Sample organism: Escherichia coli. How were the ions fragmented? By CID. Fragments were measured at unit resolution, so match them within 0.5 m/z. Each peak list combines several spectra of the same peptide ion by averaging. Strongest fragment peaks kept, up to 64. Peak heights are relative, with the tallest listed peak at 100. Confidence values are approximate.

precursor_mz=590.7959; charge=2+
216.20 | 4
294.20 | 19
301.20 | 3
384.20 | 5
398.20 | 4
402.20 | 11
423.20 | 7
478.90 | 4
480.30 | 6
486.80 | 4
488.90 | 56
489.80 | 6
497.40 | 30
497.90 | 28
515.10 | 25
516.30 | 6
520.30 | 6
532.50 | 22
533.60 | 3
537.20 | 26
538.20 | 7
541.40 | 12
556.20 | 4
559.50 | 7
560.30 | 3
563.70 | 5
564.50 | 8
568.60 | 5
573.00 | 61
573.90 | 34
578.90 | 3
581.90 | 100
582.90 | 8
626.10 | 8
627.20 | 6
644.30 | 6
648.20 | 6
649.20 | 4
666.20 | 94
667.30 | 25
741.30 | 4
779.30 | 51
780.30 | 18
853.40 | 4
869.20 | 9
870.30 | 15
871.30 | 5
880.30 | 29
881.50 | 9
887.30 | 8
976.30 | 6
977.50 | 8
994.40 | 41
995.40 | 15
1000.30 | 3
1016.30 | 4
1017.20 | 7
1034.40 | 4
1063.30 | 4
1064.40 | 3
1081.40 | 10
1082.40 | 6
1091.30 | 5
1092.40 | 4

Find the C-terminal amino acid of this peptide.
That is lysine (K).

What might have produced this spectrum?
#1 VSNTLENEFK | near certain, 99%

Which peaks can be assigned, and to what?
294.20 is y2, 301.20 is b3, 384.20 is b4-H2O, 402.20 is b4, 423.20 is y3, 497.90 is y8^2, 515.10 is b5, 537.20 is y4, 538.20 is y4 M+1, 541.40 is y9^2, 581.90 is precursor-H2O^2, 644.30 is b6, 648.20 is y5-H2O, 666.20 is y5, 667.30 is y5 M+1, 741.30 is b7-NH3, 779.30 is y6, 780.30 is y6 M+1, 870.30 is b8-NH3, 871.30 is b8-NH3 M+1, 880.30 is y7, 887.30 is b8, 976.30 is y8-H2O, 994.40 is y8, 995.40 is y8 M+1, 1016.30 is b9-H2O, 1034.40 is b9, 1081.40 is y9, 1082.40 is y9 M+1

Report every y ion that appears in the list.
y2, y3, y4, y5, y6, y7, y8 and y9.